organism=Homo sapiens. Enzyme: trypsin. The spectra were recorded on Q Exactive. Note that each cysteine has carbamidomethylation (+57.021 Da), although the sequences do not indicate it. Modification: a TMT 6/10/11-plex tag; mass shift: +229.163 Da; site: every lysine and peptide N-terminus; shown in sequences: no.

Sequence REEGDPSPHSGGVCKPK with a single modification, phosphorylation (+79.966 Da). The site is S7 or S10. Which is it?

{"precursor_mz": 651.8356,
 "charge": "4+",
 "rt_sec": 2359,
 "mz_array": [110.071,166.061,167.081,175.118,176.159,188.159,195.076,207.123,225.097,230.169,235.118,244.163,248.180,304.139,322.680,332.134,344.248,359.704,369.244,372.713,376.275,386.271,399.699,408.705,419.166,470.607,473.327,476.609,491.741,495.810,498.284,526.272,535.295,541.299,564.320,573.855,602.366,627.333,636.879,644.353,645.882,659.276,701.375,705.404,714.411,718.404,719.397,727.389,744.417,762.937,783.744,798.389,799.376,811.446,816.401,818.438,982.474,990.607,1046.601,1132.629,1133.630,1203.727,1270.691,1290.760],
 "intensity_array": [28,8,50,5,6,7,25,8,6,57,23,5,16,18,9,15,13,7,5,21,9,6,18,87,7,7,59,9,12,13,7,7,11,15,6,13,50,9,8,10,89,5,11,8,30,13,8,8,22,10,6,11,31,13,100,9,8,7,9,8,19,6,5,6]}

It is S7, and not S10, that fits y8^2 at 645.882, y9^2 at 714.411 and y10^2 at 762.937. Site = S7; peptide = REEGDPS[Phospho]PHSGGVCKPK.

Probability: 99%
Identified fragments: 110.071: Imm-H, 207.123: int(PH-CO), 225.097: int(HS), 230.169: whole tag, 235.118: int(PH), 322.680: b3^2, 376.275: y1, 386.271: b1, 399.699: b5-H2O^2, 408.705: b5^2, 473.327: y2, 476.609: y9^3, 491.741: b7-H3PO4^2, 495.810: y4^2, 498.284: b2-NH3, 573.855: y6^2, 602.366: y7^2, 627.333: precursor-H3PO4^4, 636.879: y8-H2O^2, 644.353: b3, 645.882: y8^2, 701.375: b4, 705.404: y9-H2O^2, 714.411: y9^2, 762.937: y10^2, 798.389: b5-H2O, 799.376: b5-NH3, 816.401: b5, 982.474: b7-H3PO4, 990.607: y4, 1203.727: y7, 1290.760: y8